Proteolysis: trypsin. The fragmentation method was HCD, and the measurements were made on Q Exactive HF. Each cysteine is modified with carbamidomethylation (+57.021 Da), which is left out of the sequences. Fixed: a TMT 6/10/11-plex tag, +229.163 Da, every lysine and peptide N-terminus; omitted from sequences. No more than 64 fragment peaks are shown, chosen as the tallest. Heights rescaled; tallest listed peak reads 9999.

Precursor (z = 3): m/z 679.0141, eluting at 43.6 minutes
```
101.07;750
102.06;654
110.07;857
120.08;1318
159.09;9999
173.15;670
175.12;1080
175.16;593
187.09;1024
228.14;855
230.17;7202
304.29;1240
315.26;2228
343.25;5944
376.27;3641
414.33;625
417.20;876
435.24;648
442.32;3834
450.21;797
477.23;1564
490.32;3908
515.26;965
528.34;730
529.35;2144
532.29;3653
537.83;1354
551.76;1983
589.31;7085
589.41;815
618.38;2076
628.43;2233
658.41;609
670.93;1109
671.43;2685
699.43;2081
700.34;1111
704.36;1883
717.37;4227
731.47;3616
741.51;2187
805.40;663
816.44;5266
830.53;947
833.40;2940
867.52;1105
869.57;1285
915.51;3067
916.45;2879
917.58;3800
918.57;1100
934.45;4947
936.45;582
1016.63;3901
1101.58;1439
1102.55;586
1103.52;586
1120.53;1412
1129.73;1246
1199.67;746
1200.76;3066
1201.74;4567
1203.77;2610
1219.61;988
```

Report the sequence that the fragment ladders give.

The 3+ precursor at m/z 679.0141 corresponds to a neutral mass of 2034.020 Da.

y ions read from the C-terminal end; the starting point is water plus a proton (19.018):
y1 175.12: +156.10 = R
y3 435.24: +260.12 = possibly L/I + M(+15.99), or P + Y (order not shown)
y4 532.29: +97.05 = P
y5 589.31: +57.02 = G
y6 717.37: +128.06 = Q
y7 816.44: +99.07 = V
y8 915.51: +99.07 = V
y9 1101.58: +186.07 = W
Delta mass, final y ion to intact peptide (MH+): 933.45 = an unread stretch

b series (read from the N-terminus; start 1.007, a proton):
b2 477.23: +476.22 = possibly C(+57.02) + S, after taking off the terminal +229.16 (order not shown)
b4 704.36: +227.13 = possibly A + R, or L/I + N, or Q + V (order not shown)
b5 833.40: +129.04 = E
b6 934.45: +101.05 = T
b7 1120.53: +186.08 = W
b8 1219.61: +99.08 = V

That gives <gap 476.22><gap 227.13>ETWVVQGP<gap 260.12>R; these steps do not settle the rest.

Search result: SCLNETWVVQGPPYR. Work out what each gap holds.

476.22 Da is [TMT6plex]-SC[Carbamidomethyl], whose residues add up to 476.226.
227.13 Da is LN, whose residues add up to 227.127.
260.12 Da is PY, whose residues add up to 260.116.
Whole peptide: calculated 2034.020 Da, measured 2034.020.

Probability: 99%
Fragment annotation: 175.12 y1, 435.24 y3, 532.29 y4, 589.31 y5, 717.37 y6, 816.44 y7, 915.51 y8, 1101.58 y9, 477.23 b2, 704.36 b4, 833.40 b5, 934.45 b6, 1120.53 b7, 1219.61 b8, 515.26 y4-NH3, 700.34 y6-NH3, 916.45 b6-H2O, 805.40 a5, 101.07 immonium Q, 102.06 immonium E, 159.09 immonium W, 230.17 intact tag
Apparently also in the isolation window: LVSVLQNK/2 at m/z 679.94, with 376.27 y1, 442.32 b2, 490.32 y2, 529.35 b3, 618.38 y3, 628.43 b4, 731.47 y4, 741.51 b5, 869.57 b6, 1016.63 y7